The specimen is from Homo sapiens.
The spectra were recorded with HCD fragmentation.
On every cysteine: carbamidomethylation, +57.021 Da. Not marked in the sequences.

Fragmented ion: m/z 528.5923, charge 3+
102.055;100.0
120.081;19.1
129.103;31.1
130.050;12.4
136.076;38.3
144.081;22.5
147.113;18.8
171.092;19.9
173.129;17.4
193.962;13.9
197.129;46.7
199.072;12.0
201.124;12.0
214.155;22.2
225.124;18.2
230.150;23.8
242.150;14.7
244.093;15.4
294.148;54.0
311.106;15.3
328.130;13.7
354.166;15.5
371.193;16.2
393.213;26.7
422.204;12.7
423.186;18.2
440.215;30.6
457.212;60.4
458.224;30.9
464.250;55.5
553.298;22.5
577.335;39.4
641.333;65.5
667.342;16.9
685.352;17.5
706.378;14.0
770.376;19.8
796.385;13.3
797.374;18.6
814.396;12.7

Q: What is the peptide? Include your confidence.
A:
* QIESLNEELAYM[Oxidation]K: 99%

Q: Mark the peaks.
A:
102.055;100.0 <imm(E)>
120.081;19.1 <unassigned>
129.103;31.1 <y1-H2O>
130.050;12.4 <unassigned>
136.076;38.3 <imm(Y)>
144.081;22.5 <unassigned>
147.113;18.8 <y1>
171.092;19.9 <unassigned>
173.129;17.4 <int(SL-CO)>
193.962;13.9 <unassigned>
197.129;46.7 <unassigned>
199.072;12.0 <unassigned>
201.124;12.0 <int(SL)>
214.155;22.2 <a2>
225.124;18.2 <b2-NH3>
230.150;23.8 <y2-CH4SO>
242.150;14.7 <b2>
244.093;15.4 <int(NE)>
294.148;54.0 <y2>
311.106;15.3 <int(YM[Oxidation])>
328.130;13.7 <unassigned>
354.166;15.5 <b3-NH3>
371.193;16.2 <b3>
393.213;26.7 <y3-CH4SO>
422.204;12.7 <unassigned>
423.186;18.2 <unassigned>
440.215;30.6 <b4-H2O>
457.212;60.4 <y3>
458.224;30.9 <b4>
464.250;55.5 <y4-CH4SO>
553.298;22.5 <b5-H2O>
577.335;39.4 <y5-CH4SO>
641.333;65.5 <y5>
667.342;16.9 <b6-H2O>
685.352;17.5 <b6>
706.378;14.0 <y6-CH4SO>
770.376;19.8 <y6>
796.385;13.3 <b7-H2O>
797.374;18.6 <b7-NH3>
814.396;12.7 <b7>

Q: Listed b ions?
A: b2, b3, b4, b6 and b7.

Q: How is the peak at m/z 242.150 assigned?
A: The annotation at m/z 242.150 is b2, which stands for the first 2 residues (QI), charge 1+.